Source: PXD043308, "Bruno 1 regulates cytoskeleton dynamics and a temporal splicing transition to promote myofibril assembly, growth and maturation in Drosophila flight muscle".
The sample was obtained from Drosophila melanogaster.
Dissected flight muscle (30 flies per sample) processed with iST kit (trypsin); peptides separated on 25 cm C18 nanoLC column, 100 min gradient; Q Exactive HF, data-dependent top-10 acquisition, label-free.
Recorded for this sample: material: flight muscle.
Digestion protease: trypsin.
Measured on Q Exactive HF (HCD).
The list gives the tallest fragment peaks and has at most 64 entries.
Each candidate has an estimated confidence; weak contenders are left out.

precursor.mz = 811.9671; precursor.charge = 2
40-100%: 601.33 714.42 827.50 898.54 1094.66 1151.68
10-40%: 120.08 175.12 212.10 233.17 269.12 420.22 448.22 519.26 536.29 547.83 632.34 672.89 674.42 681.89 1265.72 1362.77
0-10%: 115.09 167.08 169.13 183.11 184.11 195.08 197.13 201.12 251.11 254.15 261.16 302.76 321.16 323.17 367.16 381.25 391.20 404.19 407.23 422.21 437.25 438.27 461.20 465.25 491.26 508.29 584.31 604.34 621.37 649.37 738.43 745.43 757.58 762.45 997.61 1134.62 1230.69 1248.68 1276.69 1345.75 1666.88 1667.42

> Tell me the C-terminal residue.
R (arginine).

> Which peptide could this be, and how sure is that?
FLPNGPVALLPLTDR [near certain, 99%]

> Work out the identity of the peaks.
y1: 175.12
y3: 391.20
y5: 601.33
y6: 714.42
y7: 827.50
y8: 898.54
y9: 997.61
y10: 1094.66
y10^2: 547.83
y11: 1151.68
y12: 1265.72
y13: 1362.77
y13^2: 681.89
y14^2: 738.43
b2: 261.16
y5-NH3: 584.31
y13-NH3: 1345.75
y13-H2O^2: 672.89
a2: 233.17
internal PV-CO: 169.13
internal PN-CO: 184.11
internal PV: 197.13
internal PN: 212.10
internal GPV: 254.15
internal PNG: 269.12
internal PVAL: 381.25
internal PNGPV: 465.25
imm(F): 120.08

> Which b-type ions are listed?
b2.